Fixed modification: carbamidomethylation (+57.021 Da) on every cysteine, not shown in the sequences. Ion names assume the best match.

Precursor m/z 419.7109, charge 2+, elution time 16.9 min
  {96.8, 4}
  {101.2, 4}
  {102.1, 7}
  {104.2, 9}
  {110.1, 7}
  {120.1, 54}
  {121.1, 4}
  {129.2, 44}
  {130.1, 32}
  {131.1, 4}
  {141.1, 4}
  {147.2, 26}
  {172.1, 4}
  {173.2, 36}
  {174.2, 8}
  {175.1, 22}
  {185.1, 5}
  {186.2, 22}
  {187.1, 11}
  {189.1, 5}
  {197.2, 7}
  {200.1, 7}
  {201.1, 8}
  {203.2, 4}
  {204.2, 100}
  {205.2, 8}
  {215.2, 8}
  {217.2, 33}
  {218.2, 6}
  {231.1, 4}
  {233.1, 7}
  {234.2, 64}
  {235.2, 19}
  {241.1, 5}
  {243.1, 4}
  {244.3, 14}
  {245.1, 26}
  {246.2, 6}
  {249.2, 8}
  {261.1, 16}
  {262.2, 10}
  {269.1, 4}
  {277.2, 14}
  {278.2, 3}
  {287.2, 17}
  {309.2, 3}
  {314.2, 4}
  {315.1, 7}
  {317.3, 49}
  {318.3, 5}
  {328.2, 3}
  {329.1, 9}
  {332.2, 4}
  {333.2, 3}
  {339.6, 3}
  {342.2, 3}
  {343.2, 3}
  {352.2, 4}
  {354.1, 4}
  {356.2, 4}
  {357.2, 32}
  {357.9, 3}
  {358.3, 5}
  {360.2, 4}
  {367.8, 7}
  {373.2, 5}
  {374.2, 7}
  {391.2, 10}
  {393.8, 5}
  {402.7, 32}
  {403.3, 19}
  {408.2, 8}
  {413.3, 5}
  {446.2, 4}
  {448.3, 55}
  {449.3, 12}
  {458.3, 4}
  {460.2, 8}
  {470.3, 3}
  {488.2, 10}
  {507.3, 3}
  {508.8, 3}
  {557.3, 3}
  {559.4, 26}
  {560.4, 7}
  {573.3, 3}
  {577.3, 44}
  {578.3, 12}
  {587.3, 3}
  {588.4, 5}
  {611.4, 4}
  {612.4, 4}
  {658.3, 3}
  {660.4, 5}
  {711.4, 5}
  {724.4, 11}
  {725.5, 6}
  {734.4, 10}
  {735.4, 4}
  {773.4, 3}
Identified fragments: 147.2 [y1] | 204.2 [y2] | 317.3 [y3] | 448.3 [y4] | 577.3 [y5] | 724.4 [y6] | 262.2 [b2] | 391.2 [b3] | 129.2 [y1-H2O] | 186.2 [y2-H2O] | 559.4 [y5-H2O] | 245.1 [b2-NH3] | 373.2 [b3-H2O] | 374.2 [b3-NH3] | 234.2 [a2] | 104.2 [imm. M] | 120.1 [imm. F] | 449.3 [y4 13C] | 578.3 [y5 13C] | 725.5 [y6 13C]
Best match: NFEMIGK [near certain, 99%]
Modified residues: none
Error: +2.1 ppm
Intensity explained: 48%
Cleavages seen: 6 of 6
Source protein: Pyridoxal-5'-phosphate-dependent protein beta subunit (Nmar_1517, A9A4V9)
Organism: Nitrosopumilus maritimus
Precursor neutral mass: 837.407 Da

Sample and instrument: In terms of species, the sample is from Nitrosopumilus maritimus SCM1. Experimental condition: strain: SCM1; material: whole cells; medium: trace metal clean medium with 1 mM ammonia. The protease used was trypsin. MS/MS acquired on Orbitrap Fusion. The fragment scans are low resolution (about ±0.5 m/z).